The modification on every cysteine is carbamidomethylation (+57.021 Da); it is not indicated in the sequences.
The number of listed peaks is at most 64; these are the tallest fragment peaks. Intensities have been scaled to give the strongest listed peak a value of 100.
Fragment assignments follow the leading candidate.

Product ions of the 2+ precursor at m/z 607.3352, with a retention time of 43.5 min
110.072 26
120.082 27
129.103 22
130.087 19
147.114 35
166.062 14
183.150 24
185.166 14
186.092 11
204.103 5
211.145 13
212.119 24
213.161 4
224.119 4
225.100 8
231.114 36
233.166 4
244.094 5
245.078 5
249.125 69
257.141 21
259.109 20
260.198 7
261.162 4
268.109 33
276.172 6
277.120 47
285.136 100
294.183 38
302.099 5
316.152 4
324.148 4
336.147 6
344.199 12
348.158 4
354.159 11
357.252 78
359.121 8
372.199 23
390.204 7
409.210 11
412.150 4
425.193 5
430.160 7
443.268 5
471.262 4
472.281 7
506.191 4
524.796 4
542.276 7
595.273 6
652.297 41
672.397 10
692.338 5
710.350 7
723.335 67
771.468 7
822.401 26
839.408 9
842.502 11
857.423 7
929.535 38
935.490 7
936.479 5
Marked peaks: y1 147.114; y2 260.198; y3 357.252; y4 472.281; y6 672.397; y7 771.468; y8 842.502; y9 929.535; b2 285.136; b5 542.276; b8 857.423; y1-H2O 129.103; y1-NH3 130.087; y10-H2O(2+) 524.796; b3-H2O 354.159; b4-H2O 425.193; b8-H2O 839.408; a2 257.141; internal-SLD 316.152; imm. H 110.072; imm. F 120.082
Suggested sequence: FHSAVSLDPIK
ID confidence: 0.99
Competing matches: none in contention
Modifications: none
Monoisotopic mass: 1212.6503 Da
Error: +4.6 ppm
Share of listed intensity explained: 41%
Source protein: Serine-threonine kinase receptor-associated protein (STRAP, Q9Y3F4)
Species: Homo sapiens

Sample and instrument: Species sampled: Homo sapiens. Precursors were fragmented using HCD.